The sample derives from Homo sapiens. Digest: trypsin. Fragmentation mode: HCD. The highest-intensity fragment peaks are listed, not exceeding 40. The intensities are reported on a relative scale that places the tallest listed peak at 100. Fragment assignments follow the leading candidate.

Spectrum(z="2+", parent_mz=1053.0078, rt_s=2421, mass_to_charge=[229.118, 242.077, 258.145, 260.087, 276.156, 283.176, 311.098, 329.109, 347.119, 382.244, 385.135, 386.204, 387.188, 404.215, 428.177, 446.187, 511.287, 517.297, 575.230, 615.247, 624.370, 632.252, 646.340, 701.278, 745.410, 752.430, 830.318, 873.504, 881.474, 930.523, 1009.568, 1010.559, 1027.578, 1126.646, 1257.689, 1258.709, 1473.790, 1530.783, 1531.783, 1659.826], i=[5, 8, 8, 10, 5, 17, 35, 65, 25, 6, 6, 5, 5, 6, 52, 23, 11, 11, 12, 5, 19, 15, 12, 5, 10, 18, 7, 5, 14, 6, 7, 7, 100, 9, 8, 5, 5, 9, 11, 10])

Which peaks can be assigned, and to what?
276.156	y2 +EK
404.215	y3 +Q
517.297	y4 +L
646.340	y5 +E
745.410	y6 +V
873.504	y7 +K
930.523	y8 +G
1027.578	y9 +P
1126.646	y10 +V
1257.689	y11 +M
1530.783	y14 +GSE
1659.826	y15 +E
260.087	b2 +(carb)-DT
347.119	b3 +S
446.187	b4 +V
575.230	b5 +E
632.252	b6 +G
258.145	y2-H2O
386.204	y3-H2O
387.188	y3-NH3
1009.568	y9-H2O
1010.559	y9-NH3
242.077	b2-H2O
329.109	b3-H2O
428.177	b4-H2O
701.278	b7-H2O
830.318	b8-H2O
229.118	internal VE
283.176	internal PGK
382.244	internal VPGK
511.287	internal PGKVE
624.370	internal PGKVEL
1531.783	y14 isotope

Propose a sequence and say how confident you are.
(carb)-DTSVEGSEMVPGKVELQEK [0.99]